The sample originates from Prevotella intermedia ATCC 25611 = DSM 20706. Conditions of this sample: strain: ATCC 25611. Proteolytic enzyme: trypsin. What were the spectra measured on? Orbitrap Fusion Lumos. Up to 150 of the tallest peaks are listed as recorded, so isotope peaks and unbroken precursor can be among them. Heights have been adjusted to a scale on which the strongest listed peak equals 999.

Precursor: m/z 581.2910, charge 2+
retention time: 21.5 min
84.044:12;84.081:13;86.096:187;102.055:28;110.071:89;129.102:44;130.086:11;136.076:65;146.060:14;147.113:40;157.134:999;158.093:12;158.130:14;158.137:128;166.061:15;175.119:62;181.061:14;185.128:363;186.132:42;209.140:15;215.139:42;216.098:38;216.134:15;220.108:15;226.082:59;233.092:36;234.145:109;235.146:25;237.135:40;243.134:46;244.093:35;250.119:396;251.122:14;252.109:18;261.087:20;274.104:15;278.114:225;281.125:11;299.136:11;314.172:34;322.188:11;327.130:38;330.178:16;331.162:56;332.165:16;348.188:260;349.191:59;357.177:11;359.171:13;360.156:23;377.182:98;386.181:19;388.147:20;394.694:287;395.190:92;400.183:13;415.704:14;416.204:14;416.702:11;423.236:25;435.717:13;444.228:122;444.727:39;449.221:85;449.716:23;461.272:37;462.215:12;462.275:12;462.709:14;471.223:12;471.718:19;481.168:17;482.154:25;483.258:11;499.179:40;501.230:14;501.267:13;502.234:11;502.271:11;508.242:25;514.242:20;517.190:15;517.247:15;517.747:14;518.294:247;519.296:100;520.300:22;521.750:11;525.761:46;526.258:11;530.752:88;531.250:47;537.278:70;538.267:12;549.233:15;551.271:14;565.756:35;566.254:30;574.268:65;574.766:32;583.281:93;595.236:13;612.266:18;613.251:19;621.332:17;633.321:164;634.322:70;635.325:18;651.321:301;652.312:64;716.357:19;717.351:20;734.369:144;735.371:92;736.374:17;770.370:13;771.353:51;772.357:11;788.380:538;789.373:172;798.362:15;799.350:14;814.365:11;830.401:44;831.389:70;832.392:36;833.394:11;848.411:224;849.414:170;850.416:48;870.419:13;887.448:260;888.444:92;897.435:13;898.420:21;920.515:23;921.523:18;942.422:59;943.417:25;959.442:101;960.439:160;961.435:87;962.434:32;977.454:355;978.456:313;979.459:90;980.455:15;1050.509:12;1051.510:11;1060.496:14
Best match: AIENTDGINSK
Reliability: 99%
Modified residues: none
Molecular formula: C47H80N14O20
Calculated monoisotopic mass: 1160.5673 Da
Precursor error: +0.1 ppm
Explained intensity: 51%
Bond coverage: 9 of 10
Observed mass: 1160.567 Da
Residues whose order the peaks leave open: A1-I2
Peak identities:
* 147.113 = y1
* 234.145 = y2
* 348.188 = y3
* 461.272 = y4
* 518.294 = y5
* 633.321 = y6
* 734.369 = y7
* 848.411 = y8
* 977.454 = y9
* 185.128 = b2
* 314.172 = b3
* 129.102 = y1-H2O
* 130.086 = y1-NH3
* 216.134 = y2-H2O
* 330.178 = y3-H2O
* 331.162 = y3-NH3
* 501.267 = y5-NH3
* 716.357 = y7-H2O
* 359.171 = y7-NH3++
* 830.401 = y8-H2O
* 831.389 = y8-NH3
* 415.704 = y8-H2O++
* 959.442 = y9-H2O
* 157.134 = a2
* 215.139 = int. IE-CO
* 216.098 = int. NT
* 226.082 = int. EN-H2O
* 243.134 = int. IE
* 244.093 = int. EN
* 274.104 = int. TDG
* 357.177 = int. IEN
* 388.147 = int. NTDG
* 400.183 = int. DGIN
* 84.044 = E-H2O immonium
* 84.081 = K-NH3 immonium
* 86.096 = L/I immonium
* 102.055 = E immonium
* 158.137 = a2 M+1
* 186.132 = b2 M+1
* 235.146 = y2 M+1
* 332.165 = y3-NH3 M+1
* 349.191 = y3 M+1
* 416.204 = y8-H2O++ M+1
* 416.702 = y8-H2O++ M+2
* 462.275 = y4 M+1
* 519.296 = y5 M+1
* 520.300 = y5 M+2
* 634.322 = y6 M+1
* 635.325 = y6 M+2
* 735.371 = y7 M+1
* 736.374 = y7 M+2
* 832.392 = y8-NH3 M+1
* 833.394 = y8-NH3 M+2
* 849.414 = y8 M+1
* 850.416 = y8 M+2
* 978.456 = y9 M+1
* 979.459 = y9 M+2
* 980.455 = y9 M+3